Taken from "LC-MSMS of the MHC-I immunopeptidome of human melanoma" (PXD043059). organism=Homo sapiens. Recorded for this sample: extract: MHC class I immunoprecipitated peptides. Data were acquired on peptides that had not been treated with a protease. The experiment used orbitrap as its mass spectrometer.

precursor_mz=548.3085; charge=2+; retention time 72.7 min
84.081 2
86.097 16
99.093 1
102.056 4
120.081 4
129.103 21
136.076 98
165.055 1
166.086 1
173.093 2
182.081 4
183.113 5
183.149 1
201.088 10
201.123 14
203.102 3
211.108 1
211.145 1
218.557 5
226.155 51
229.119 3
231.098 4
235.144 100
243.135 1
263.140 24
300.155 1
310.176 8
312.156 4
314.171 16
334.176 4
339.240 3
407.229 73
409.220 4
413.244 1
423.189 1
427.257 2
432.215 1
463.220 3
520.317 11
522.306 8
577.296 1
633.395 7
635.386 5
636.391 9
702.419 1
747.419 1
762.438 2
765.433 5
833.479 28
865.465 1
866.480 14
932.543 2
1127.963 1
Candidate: YVAEILPKY
Estimated confidence: 0.99
Alternative assignments: none
Modifications: none; Calculated monoisotopic mass: 1094.6012 Da; Cleavages seen: 8 of 8; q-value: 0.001; Protein: NADH dehydrogenase [ubiquinone] iron-sulfur protein 3, mitochondrial (NDUFS3, O75489); Protein positions: 64-72; Protein's organism: Homo sapiens; Observed mass: 1094.602 Da
Marked peaks: 84.08 (imm. K-NH3), 86.10 (imm. L/I), 102.06 (imm. E), 136.08 (imm. Y), 173.09 (AE-CO internal), 182.08 (y1+), 183.15 (LP-CO internal), 201.09 (AE internal), 211.15 (LP internal), 226.16 (PK internal), 235.14 (a2+), 243.14 (EI internal), 263.14 (b2+), 300.16 (VAE internal), 310.18 (y2+), 314.17 (AEI internal), 334.18 (b3+), 339.24 (LPK internal), 407.23 (y3+), 427.26 (AEIL internal), 463.22 (b4+), 520.32 (y4+), 633.40 (y5+), 762.44 (y6+), 833.48 (y7+), 932.54 (y8+)